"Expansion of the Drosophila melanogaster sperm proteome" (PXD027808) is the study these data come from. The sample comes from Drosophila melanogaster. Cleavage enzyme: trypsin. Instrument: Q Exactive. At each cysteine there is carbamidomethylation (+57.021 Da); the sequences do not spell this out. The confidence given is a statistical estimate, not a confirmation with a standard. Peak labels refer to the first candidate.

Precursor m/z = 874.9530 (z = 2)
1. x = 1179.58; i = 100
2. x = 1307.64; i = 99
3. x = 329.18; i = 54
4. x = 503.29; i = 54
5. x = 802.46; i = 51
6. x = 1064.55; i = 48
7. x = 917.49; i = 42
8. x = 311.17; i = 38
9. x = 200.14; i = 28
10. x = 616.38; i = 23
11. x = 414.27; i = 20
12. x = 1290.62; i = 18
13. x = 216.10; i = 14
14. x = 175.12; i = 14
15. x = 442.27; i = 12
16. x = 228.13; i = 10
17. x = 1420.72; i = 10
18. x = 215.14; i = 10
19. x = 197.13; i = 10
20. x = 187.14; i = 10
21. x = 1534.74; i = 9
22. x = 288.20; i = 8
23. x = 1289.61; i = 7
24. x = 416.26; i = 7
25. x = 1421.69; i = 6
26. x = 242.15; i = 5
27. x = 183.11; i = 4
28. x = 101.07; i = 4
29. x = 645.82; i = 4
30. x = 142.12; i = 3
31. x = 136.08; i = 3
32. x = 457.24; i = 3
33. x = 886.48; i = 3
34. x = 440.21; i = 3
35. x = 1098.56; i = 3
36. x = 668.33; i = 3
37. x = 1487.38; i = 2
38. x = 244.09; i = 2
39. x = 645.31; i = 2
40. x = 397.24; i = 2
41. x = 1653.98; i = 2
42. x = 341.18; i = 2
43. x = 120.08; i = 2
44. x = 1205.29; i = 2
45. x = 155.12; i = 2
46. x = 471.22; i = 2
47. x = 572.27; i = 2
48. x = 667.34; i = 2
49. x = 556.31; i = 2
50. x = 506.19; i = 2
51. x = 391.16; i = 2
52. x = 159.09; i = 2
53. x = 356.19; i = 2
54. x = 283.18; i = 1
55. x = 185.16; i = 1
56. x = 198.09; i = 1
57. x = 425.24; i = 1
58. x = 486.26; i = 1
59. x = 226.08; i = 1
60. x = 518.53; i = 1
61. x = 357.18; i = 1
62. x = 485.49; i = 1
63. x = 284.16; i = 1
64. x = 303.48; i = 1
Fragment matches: imm Q = 101.07; imm F = 120.08; imm W = 159.09; y1 = 175.12; a2 = 187.14; b2-H2O = 197.13; int TN-H2O = 198.09; int NI-CO = 200.14; b2 = 215.14; int TN = 216.10; int NI = 228.13; int IQ = 242.15; int QD = 244.09; y2 = 288.20; b3-H2O = 311.17; b3 = 329.18; int NIQ = 356.19; int IQD = 357.18; int QDF = 391.16; a4 = 414.27; y3 = 416.26; b4-NH3 = 425.24; b4 = 442.27; int TNIQ = 457.24; int NIQD = 471.22; y4-NH3 = 486.26; y4 = 503.29; int QDFD = 506.19; y5 = 616.38; y10-H2O^2 = 645.31; y10-NH3^2 = 645.82; b6-H2O = 667.34; y6 = 802.46; y7 = 917.49; y8 = 1064.55; y9 = 1179.58; y10-NH3 = 1290.62; y10 = 1307.64; y11 = 1420.72
Best candidate: ITNIQDFDWISQLR - confident, 99%
Monoisotopic mass: 1747.8893 Da | Mass error: +1.2 ppm | Explained intensity: 91% | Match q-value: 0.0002 | From protein: Dynein, axonemal, heavy chain 3, isoform D (Dnah3, Q9VZ77) | Measured neutral mass: 1747.891 Da